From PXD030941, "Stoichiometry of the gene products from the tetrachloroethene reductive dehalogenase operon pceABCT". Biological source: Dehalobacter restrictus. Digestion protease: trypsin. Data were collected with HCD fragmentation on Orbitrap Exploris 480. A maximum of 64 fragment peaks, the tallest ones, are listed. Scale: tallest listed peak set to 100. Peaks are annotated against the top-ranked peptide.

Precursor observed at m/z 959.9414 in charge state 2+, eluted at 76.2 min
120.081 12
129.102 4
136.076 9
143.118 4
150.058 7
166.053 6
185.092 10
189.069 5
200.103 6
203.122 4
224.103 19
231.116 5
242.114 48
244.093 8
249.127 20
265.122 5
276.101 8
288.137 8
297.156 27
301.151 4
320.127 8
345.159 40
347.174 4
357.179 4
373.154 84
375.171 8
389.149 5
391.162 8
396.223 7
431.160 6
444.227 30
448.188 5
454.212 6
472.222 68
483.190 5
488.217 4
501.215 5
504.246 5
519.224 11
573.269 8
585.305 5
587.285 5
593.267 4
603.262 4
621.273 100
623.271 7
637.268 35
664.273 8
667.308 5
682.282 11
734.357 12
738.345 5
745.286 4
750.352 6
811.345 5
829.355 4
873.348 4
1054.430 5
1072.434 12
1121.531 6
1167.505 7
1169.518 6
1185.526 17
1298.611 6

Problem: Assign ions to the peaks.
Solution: 150.058 -> y_1; 249.127 -> y_2; 621.273 -> y_6; 734.357 -> y_7; 200.103 -> b_2; 301.151 -> b_3; 448.188 -> b_4; 519.224 -> b_5; 682.282 -> b_6; 829.355 -> b_7; 1072.434 -> b_9; 1185.526 -> b_10; 1298.611 -> b_11; 231.116 -> y_2-18; 603.262 -> y_6-18; 431.160 -> b_4-17; 501.215 -> b_5-18; 664.273 -> b_6-18; 811.345 -> b_7-18; 1054.430 -> b_9-18; 1121.531 -> b_10-64; 1167.505 -> b_10-18; 224.103 -> PSG-18 internal; 242.114 -> PSG internal; 276.101 -> SGM internal; 288.137 -> GMV internal; 320.127 -> TM[Oxidation]A internal; 357.179 -> DQL internal; 373.154 -> PSGM internal; 375.171 -> SGMV internal; 391.162 -> FDQ internal; 472.222 -> PSGMV internal; 483.190 -> TM[Oxidation]AY internal; 504.246 -> FDQL internal; 120.081 -> F immonium; 136.076 -> Y immonium

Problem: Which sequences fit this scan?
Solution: AQTM[Oxidation]AYFDQLIPSGMVM [0.99]

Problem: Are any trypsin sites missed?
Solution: It has none.

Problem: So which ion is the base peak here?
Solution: m/z 621.273 is due to y_6, that is, the last 6 residues (PSGMVM), charge 1+.